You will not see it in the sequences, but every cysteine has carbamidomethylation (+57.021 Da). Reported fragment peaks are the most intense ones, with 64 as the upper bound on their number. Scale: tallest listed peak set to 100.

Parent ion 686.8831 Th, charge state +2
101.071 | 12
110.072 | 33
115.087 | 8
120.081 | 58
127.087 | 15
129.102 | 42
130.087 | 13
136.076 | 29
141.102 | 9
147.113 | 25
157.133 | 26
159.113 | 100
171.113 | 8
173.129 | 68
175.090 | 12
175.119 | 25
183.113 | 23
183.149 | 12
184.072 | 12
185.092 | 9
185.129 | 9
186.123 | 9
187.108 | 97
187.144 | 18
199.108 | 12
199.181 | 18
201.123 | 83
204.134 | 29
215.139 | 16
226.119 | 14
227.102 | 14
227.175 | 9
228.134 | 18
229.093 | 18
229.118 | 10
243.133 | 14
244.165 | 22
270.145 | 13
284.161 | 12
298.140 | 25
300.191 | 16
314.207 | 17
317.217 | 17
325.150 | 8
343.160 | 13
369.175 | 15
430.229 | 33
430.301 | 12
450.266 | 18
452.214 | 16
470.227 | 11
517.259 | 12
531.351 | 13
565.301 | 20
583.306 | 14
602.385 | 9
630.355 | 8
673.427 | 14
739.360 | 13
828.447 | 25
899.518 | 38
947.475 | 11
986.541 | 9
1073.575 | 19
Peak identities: 147.11 [y1] | 204.13 [y2] | 317.22 [y3] | 430.30 [y4] | 531.35 [y5] | 602.39 [y6] | 673.43 [y7] | 899.52 [y9] | 450.27 [y9++] | 986.54 [y10] | 1073.58 [y11] | 187.11 [b2] | 300.19 [b3] | 129.10 [y1-H2O] | 130.09 [y1-NH3] | 186.12 [y2-H2O] | 159.11 [a2] | 298.14 [PEA internal] | 369.18 [PEAA internal] | 470.23 [PEAAT internal] | 583.31 [PEAATI internal]
Proposed peptide: SVISSPEAATIIGK
Estimated probability: 90%
Runners-up: n/a
Modifications: none
Calculated mass: 1371.7609 Da
Error: -6.8 ppm
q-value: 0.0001
From protein: KH domain RNA binding protein (NCU09237, Q7SCU3)
Organism: Neurospora crassa
Order taken from the database: S1-V2, P6-E7

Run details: Source organism: Neurospora crassa. Sample conditions: strain: FGSC 2489; genotype: wild type; medium: Vogel's salts, pre-grown on 2% sucrose; treatment: glucomannodextrins; dose: 2 mM; time: 2 minute. Digest: trypsin. Run on Q Exactive.